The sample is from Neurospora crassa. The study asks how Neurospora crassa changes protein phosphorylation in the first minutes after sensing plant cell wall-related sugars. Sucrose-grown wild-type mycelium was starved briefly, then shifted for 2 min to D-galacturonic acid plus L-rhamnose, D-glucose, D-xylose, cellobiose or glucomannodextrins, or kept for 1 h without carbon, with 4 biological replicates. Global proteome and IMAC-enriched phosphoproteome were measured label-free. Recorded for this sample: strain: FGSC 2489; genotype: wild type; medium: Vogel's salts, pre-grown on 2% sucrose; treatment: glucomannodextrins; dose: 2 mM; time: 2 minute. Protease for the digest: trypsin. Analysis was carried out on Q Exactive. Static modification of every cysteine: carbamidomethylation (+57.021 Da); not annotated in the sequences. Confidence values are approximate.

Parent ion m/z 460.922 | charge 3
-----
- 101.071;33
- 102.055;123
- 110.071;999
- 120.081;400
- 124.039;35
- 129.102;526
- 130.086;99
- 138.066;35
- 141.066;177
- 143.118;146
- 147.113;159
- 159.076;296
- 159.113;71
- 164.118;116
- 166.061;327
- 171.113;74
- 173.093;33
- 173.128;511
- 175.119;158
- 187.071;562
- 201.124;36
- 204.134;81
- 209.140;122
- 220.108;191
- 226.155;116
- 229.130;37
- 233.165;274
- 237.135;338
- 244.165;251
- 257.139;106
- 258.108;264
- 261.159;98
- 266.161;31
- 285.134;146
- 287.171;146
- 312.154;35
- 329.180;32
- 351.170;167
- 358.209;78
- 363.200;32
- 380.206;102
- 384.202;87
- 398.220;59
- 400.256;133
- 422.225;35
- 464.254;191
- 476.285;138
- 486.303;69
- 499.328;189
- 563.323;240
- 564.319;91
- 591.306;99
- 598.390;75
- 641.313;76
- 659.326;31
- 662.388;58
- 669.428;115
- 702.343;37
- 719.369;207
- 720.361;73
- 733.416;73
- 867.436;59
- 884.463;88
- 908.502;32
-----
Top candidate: VHFIFNHKNPK
Certainty: 99%
Runners-up: none
Mods: none; Formula: C66H97N19O14; Calculated mass: 1379.7462 Da; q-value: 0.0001; Protein match: Calreticulin (NCU09265, Q7SF45); Protein positions: 193-203
Ion assignments: 110.071: imm H; 129.102: y1-H2O; 120.081: imm F; 237.135: b2; 244.165: y2; 147.113: y1; 209.140: a2; 226.155: y2-H2O; 380.206: internal NHK; 130.086: y1-NH3; 884.463: y7; 384.202: b3; 358.209: y3; 486.303: y4; 398.220: internal HFI; 867.436: y7-NH3